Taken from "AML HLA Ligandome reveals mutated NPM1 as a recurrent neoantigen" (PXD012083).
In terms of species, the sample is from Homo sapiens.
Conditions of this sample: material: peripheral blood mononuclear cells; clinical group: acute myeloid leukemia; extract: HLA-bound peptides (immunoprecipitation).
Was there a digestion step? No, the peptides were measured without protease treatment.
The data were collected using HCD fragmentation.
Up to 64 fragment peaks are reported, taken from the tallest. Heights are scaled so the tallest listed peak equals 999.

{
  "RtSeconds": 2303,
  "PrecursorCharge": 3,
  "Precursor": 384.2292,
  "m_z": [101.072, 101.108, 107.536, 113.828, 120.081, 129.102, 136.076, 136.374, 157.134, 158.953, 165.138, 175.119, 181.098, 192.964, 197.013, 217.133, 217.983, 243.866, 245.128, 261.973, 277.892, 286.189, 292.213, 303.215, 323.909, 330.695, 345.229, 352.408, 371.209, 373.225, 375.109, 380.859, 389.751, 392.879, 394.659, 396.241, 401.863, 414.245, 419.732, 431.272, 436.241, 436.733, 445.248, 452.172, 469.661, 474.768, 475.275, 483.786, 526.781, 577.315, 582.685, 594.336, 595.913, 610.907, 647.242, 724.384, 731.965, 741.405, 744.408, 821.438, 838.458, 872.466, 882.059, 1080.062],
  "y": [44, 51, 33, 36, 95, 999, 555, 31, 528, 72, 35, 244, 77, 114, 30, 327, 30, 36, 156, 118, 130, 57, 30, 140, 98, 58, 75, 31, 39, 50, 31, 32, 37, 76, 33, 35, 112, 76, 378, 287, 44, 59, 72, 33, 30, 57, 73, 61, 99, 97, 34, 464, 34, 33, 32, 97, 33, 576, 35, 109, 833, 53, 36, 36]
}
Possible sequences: {"AIKPFYQKR": "99%"}
Molecular formula: C55H87N15O12
Theoretical neutral mass: 1149.6659 Da
Error: -0.1 ppm
Share of listed intensity explained: 63%
Backbone bonds with an ion: 7 of 8
Organism: Homo sapiens
Labelled peaks:
mz,ion
101.072,immonium Q
101.108,immonium K
120.081,immonium F
136.076,immonium Y
157.134,a2
175.119,y1
217.133,PF-28 internal
245.128,PF internal
286.189,y2-17
303.215,y2
371.209,y5^2
373.225,KPF internal
414.245,y3-17
419.732,y6^2
431.272,y3
475.275,y7-17^2
483.786,y7^2
577.315,y4-17
594.336,y4
724.384,y5-17
741.405,y5
821.438,y6-17
838.458,y6